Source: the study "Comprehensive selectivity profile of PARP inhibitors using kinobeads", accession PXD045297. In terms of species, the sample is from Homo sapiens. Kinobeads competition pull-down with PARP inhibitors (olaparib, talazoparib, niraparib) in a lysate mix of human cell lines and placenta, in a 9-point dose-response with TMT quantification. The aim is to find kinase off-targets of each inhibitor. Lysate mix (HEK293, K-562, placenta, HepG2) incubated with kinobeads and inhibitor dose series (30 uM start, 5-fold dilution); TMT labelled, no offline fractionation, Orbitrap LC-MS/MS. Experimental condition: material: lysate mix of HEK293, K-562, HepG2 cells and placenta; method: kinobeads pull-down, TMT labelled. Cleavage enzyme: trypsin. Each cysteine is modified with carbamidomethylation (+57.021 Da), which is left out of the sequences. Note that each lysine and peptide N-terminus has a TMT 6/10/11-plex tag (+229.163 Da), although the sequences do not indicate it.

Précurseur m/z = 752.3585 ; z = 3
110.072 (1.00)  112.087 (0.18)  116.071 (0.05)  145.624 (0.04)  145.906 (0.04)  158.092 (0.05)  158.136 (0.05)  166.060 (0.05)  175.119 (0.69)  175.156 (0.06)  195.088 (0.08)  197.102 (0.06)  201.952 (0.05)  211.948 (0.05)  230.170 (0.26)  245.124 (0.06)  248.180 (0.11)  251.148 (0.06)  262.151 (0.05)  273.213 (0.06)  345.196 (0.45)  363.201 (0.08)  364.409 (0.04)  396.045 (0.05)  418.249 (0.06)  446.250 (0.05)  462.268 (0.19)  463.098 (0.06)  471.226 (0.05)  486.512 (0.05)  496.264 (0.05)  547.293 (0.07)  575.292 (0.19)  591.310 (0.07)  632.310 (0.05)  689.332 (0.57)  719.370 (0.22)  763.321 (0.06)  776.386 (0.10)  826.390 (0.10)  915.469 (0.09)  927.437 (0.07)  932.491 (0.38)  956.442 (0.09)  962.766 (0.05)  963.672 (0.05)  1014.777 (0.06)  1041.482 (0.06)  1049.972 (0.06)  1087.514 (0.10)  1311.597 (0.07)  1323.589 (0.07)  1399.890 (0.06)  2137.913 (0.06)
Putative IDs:
* DTENHTSHGDGRQEVTSR (0.99)
PTMs: only the fixed ones; Elemental formula: C86[13C]4H144N31[15N]O36; Theoretical neutral mass: 2254.0526 Da; Precursor error: +0.5 ppm; Matched intensity: 76%; Backbone bonds with an ion: 13 of 17; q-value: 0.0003; Protein match: MAP/microtubule affinity-regulating kinase 3 (MARK3, P27448); Location: 14-31; Organism: Homo sapiens
What each peak is: 175.119: y1, 262.151: y2, 363.201: y3, 462.268: y4, 591.310: y5, 719.370: y6, 932.491: y8, 345.196: b1, 446.250: b2, 575.292: b3, 689.332: b4, 826.390: b5, 927.437: b6, 1323.589: b10, 158.092: y1-NH3, 245.124: y2-NH3, 915.469: y8-NH3, 1087.514: y10-NH3, 1311.597: y12-NH3, 418.249: a2, 547.293: a3, 195.088: int HG, 110.072: imm(H), 112.087: imm(R-NH3), 230.170: tag ion